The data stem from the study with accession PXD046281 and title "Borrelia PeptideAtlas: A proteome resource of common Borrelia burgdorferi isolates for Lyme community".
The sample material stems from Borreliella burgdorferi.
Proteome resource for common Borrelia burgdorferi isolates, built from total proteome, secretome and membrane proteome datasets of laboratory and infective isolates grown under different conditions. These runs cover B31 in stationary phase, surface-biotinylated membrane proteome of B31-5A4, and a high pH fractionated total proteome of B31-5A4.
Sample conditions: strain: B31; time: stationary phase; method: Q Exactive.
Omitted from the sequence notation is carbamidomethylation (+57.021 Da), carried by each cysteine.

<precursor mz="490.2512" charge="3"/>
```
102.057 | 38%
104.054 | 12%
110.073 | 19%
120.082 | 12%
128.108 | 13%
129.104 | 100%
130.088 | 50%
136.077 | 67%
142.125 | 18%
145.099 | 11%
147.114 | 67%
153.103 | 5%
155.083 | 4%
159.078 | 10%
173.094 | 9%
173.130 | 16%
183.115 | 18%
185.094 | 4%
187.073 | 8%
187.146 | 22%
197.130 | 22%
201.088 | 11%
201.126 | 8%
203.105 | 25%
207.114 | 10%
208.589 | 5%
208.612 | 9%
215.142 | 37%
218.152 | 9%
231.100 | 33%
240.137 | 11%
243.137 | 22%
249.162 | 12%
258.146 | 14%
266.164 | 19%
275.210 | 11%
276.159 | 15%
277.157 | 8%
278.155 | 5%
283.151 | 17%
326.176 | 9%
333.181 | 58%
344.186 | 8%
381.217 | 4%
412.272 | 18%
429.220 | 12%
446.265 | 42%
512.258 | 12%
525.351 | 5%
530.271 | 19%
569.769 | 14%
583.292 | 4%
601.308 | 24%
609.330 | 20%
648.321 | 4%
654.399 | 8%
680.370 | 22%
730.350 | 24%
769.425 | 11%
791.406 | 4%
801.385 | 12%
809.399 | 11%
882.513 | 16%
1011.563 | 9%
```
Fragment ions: 102.057: E immonium, 120.082: F immonium, 129.104: y1-H2O, 130.088: y1-NH3, 136.077: Y immonium, 147.114: y1, 201.126: y2-NH3, 215.142: a2, 218.152: y2, 243.137: b2, 333.181: y3, 446.265: y4, 609.330: y5
Possible sequences: {"IEIFNQDYLN(deam)AK": "99%"}
Elemental formula: C67H101N15O22; Calculated monoisotopic mass: 1467.7246 Da; Explained intensity: 45%; Stretches of unproven order: I1-E2, I3-D7